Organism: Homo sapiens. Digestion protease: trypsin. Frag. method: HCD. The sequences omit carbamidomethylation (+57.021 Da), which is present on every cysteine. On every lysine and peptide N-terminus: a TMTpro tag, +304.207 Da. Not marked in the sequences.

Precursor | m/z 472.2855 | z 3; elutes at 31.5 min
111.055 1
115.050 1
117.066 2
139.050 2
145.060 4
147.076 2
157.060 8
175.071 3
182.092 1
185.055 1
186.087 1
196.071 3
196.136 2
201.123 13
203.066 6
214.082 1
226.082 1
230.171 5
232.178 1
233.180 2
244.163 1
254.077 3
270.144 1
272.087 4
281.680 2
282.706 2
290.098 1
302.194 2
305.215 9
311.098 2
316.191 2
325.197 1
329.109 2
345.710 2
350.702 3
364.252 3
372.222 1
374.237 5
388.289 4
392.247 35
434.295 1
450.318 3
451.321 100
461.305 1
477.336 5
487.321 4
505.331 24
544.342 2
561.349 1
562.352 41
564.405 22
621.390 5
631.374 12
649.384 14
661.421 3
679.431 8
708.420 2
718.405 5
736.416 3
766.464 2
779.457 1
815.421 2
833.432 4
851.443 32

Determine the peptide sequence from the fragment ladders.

A neutral mass of 1413.835 Da follows from the precursor at m/z 472.2855 with charge 3+.

y series, C-terminal end first, starting from the mass of water plus a proton (19.018):
y1 451.321: +432.303 = K(+304.21)
y2 564.405: +113.084 = L/I
y3 679.431: +115.026 = D
y4 766.464: +87.033 = S
From the final y ion to the whole peptide (MH+): 648.38 = an open gap

b series, reading in from the N-terminus, initial value a proton (1.007):
b1 392.247: +391.240 = S with the terminal +304.21
b2 505.331: +113.084 = L/I
b3 562.352: +57.021 = G
b4 649.384: +87.032 = S
b5 736.416: +87.032 = S
b6 851.443: +115.027 = D
Remainder from the last b ion to MH+ minus water: 545.39 = a gap that may be K(+304.21) + L/I (this step gives no order)

The matched peptide is SLGSSDLK, calculated mass 1413.832 Da. Telling L from I takes more than these masses.

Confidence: 0.99
Fragment ions: 117.07 internal GS-CO; 145.06 internal GS; 147.08 internal SS-CO; 157.06 internal SS-H2O; 175.07 internal SS; 185.06 internal SD-H2O; 203.07 internal SD; 272.09 internal SSD-H2O; 282.71 y2++; 290.10 internal SSD; 305.22 whole tag; 364.25 a1; 392.25 b1; 434.30 y1-NH3; 451.32 y1; 477.34 a2; 487.32 b2-H2O; 505.33 b2; 544.34 b3-H2O; 562.35 b3; 564.41 y2; 621.39 a4; 631.37 b4-H2O; 649.38 b4; 661.42 y3-H2O; 679.43 y3; 708.42 a5; 718.41 b5-H2O; 736.42 b5; 766.46 y4; 833.43 b6-H2O; 851.44 b6